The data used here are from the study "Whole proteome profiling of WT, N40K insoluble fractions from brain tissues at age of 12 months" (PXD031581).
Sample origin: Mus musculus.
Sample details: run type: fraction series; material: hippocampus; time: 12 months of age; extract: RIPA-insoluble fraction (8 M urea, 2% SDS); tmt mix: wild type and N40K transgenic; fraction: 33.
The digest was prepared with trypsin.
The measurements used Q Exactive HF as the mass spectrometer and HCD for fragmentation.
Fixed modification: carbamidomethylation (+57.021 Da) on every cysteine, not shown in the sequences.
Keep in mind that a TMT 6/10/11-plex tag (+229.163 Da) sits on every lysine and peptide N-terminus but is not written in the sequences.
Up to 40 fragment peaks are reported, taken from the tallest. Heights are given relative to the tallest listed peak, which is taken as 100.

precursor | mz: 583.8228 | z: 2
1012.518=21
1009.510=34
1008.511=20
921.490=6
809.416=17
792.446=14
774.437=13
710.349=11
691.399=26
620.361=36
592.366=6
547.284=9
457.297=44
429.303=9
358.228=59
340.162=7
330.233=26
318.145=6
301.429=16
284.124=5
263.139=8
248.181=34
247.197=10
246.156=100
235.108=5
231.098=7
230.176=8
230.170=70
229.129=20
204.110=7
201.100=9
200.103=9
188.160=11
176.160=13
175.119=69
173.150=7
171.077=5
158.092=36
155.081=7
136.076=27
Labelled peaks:
* 246.16 = y2+
* 230.17 = tag ion
* 175.12 = y1+
* 358.23 = b1+
* 457.30 = b2+
* 620.36 = b3+
* 158.09 = y1-NH3+
* 136.08 = Y immonium
* 691.40 = b4+
* 330.23 = a1+
* 229.13 = y2-NH3+
* 809.42 = y7+
* 792.45 = b5+
* 774.44 = b5-H2O+
* 710.35 = y6+
* 547.28 = y5+
* 429.30 = a2+
* 263.14 = internal VY
* 231.10 = internal TE
* 921.49 = b6+
* 592.37 = a3+
* 235.11 = internal YA
Proposed sequence: QVYATEAR - 99%
PTMs: only the fixed ones | Elemental formula: C48[13C]4H84N13[15N]O16 | Mass error: +1.4 ppm | Intensity explained: 73% | Source protein: Multiple epidermal growth factor-like domains protein 6 (Megf6, Q80V70) | Residues: 94-101 | Protein's organism: Mus musculus | Neutral mass: 1165.631 Da | Order taken from the database: none